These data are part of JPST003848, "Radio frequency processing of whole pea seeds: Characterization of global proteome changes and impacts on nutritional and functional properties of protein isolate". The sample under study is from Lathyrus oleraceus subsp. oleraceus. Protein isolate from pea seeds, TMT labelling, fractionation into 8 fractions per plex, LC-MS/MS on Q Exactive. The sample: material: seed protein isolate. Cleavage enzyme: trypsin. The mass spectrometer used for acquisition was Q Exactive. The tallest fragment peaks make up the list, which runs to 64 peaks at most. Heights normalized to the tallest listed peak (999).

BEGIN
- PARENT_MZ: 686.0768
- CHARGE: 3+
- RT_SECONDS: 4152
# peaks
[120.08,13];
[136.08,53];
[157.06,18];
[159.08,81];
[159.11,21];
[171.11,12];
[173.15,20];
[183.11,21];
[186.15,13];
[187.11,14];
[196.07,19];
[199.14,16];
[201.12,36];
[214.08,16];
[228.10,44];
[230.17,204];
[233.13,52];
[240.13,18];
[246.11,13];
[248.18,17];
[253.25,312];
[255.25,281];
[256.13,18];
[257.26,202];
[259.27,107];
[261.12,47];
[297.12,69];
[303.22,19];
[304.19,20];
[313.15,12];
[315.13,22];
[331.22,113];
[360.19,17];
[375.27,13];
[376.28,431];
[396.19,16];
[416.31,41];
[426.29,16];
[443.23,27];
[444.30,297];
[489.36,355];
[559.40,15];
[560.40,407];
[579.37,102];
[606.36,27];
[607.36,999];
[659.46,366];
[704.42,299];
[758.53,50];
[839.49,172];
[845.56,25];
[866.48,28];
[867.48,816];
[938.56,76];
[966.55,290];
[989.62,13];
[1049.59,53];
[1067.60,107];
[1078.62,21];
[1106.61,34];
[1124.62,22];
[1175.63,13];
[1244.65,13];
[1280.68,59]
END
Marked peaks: b3 = 607.36, b5 = 867.48, y1 = 376.28, y3 = 560.40, y4 = 659.46, y2 = 489.36, b4 = 704.42, b2 = 444.30, b6 = 966.55, tag ion = 230.17, a5 = 839.49, b1 = 331.22, b7 = 1067.60, a3 = 579.37, internal TG = 159.08, a6 = 938.56, b10-H2O = 1280.68, imm(Y) = 136.08, b7-H2O = 1049.59, internal YP-CO = 233.13, y5 = 758.53, internal YP = 261.12, internal TGS-H2O = 228.10, a2 = 416.31, internal VT = 201.12, b8-H2O = 1106.61, y6 = 845.56, b8 = 1124.62, internal VT-H2O = 183.11, internal SV-CO = 159.11, a1 = 303.22, internal PYV = 360.19, b2-H2O = 426.29, internal VV = 199.14, internal SV = 187.11, internal TGS = 246.11, y8 = 989.62, internal VA = 171.11
Proposed sequence: (tmt)-TLYPYVTGSSVVAIK(tmt)
Reliability: confident, 99%
Also possible: none close
PTMs: a TMT 6/10/11-plex tag on the N-terminus and a TMT 6/10/11-plex tag on K15
Monoisotopic mass: 2055.2022 Da
Precursor mass error: +3.1 ppm
Bond coverage: 14 of 14
Observed mass: 2055.209 Da
Residues the ladder does not order: none